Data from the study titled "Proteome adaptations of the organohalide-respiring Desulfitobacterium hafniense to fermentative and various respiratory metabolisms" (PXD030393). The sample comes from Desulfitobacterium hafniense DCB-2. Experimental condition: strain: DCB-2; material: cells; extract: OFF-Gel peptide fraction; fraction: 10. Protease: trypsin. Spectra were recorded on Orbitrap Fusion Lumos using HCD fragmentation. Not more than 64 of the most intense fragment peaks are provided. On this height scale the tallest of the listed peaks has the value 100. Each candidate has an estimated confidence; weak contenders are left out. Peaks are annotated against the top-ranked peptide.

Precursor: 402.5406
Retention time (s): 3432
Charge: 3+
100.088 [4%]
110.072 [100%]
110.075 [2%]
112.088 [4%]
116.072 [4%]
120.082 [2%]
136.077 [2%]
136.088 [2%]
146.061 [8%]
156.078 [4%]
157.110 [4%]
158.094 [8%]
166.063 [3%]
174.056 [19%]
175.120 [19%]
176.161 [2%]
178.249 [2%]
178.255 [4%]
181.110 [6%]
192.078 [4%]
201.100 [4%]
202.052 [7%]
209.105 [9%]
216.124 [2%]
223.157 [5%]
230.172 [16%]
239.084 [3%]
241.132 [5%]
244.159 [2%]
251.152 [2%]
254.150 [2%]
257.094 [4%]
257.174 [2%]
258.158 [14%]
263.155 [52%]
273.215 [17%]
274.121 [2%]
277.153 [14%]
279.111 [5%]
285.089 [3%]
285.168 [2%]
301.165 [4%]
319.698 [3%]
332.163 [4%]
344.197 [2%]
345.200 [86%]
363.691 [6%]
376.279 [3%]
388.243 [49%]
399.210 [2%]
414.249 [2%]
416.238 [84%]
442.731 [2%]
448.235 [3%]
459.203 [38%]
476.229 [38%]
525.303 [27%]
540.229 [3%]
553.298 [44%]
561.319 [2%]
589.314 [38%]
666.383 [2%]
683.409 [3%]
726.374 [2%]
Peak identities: 175.120: y1+, 540.229: y3+, 345.200: b1+, 416.238: b2+, 553.298: b3+, 277.153: b3++, 666.383: b4+, 442.731: b5++, 157.110: y1-H2O+, 158.094: y1-NH3+, 258.158: y2-CH4SO+, 476.229: y3-CH4SO+, 589.314: y4-CH4SO+, 726.374: y5-CH4SO+, 388.243: a2+, 525.303: a3+, 181.110: int(AH-CO), 209.105: int(AH), 223.157: int(HI-CO), 251.152: int(HI), 332.163: int(IW[Dioxidation]), 110.072: imm. H, 112.088: imm. R-NH3, 230.172: cleaved tag
Plausible peptides: {"[TMT6plex]-DAHIW[Dioxidation]M[Oxidation]R": 0.90}
Calculated monoisotopic mass: 1204.5862 Da | Precursor error: +11.4 ppm | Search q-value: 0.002 | Protein's organism: Desulfitobacterium hafniense | Neutral mass: 1204.600 Da | Residues the ladder does not order: none